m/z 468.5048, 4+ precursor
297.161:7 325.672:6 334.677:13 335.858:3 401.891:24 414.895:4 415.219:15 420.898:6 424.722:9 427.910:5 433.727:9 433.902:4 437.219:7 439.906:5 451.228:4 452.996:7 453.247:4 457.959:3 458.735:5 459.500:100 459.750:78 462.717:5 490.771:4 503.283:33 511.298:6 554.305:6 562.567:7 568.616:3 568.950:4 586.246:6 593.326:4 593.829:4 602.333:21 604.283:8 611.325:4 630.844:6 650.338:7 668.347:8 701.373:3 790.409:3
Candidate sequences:
1. RAAPGTGGPTPGRSPPAPAR (good, 90%)
Mods: none
Precursor mass error: -1.1 ppm
Matched intensity: 38%
Bonds covered: 5 of 19
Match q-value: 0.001
Protein's organism: Mus musculus
Neutral mass: 1869.990 Da
Fragment ions:
y10^2 503.283
y12^3 401.891
y12^2 602.333
b8^2 334.677
b10-H2O^2 424.722
b10^2 433.727
b8 668.347
b7-H2O^2 297.161
b8-H2O 650.338
b6 554.305
y13^2 630.844
y13^3 420.898
y5 511.298
b8-H2O^2 325.672
y14^3 439.906
b7 611.325
y10^3 335.858

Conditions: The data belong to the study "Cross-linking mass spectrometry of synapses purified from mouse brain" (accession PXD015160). The material is from Mus musculus. Cross-linking mass spectrometry of mouse hippocampal synaptosomes cross-linked with DSSO to map synaptic protein complexes. Three biologically independent replicates were analysed, each fractionated by strong cation exchange. Recorded for this sample: material: hippocampal synaptosomes; treatment: DSSO cross-linking. Digestion protease: trypsin. Fragmentation by CID; spectra measured on LTQ Orbitrap.